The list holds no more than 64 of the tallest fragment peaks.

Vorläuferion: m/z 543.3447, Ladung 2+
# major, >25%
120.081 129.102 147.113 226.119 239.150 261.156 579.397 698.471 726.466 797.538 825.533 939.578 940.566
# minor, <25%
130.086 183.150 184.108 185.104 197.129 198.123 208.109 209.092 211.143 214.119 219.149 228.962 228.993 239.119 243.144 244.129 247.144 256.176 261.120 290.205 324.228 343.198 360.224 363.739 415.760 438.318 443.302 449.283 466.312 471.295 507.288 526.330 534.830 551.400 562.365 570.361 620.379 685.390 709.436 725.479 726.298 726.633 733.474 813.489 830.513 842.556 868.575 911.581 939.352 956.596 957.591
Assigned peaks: 147.113 (y1 +K) | 261.156 (y2 +N) | 360.224 (y3 +V) | 507.288 (y4 +F) | 620.379 (y5 +L) | 830.513 (y7 +PI) | 415.760 (y7++) | 256.176 (b2 +VR) | 466.312 (b4 +PI) | 579.397 (b5 +L) | 290.205 (b5++) | 726.466 (b6 +F) | 363.739 (b6++) | 825.533 (b7 +V) | 939.578 (b8 +N) | 129.102 (y1-H2O) | 130.086 (y1-NH3) | 243.144 (y2-H2O) | 244.129 (y2-NH3) | 343.198 (y3-NH3) | 813.489 (y7-NH3) | 239.150 (b2-NH3) | 449.283 (b4-NH3) | 562.365 (b5-NH3) | 709.436 (b6-NH3) | 438.318 (a4) | 551.400 (a5) | 698.471 (a6) | 797.538 (a7) | 911.581 (a8) | 534.830 (parent-NH3++) | 183.150 (internal-PI-CO) | 211.143 (internal-PI) | 214.119 (internal-VN) | 219.149 (internal-FV-CO) | 247.144 (internal-FV) | 324.228 (internal-PIL) | 471.295 (internal-PILF) | 570.361 (internal-PILFV) | 120.081 (imm(F))
Assignment: VRPILFVNK (confident, 99%)
Chemical formula: C52H88N14O11
Calculated mass: 1084.6757 Da
Mass error: -0.8 ppm
Share of listed intensity explained: 85%
Bonds covered: 6 of 8
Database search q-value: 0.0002
Observed mass: 1084.675 Da
Order not fixed by the main ion series: V1-R2, P3-I4

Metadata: Experimental condition: organism: Metallosphaera javensis; material: whole cells; treatment: none (host monoculture). Digestion enzyme: trypsin. Acquisition details: instrument Orbitrap Exploris 480, fragmentation HCD.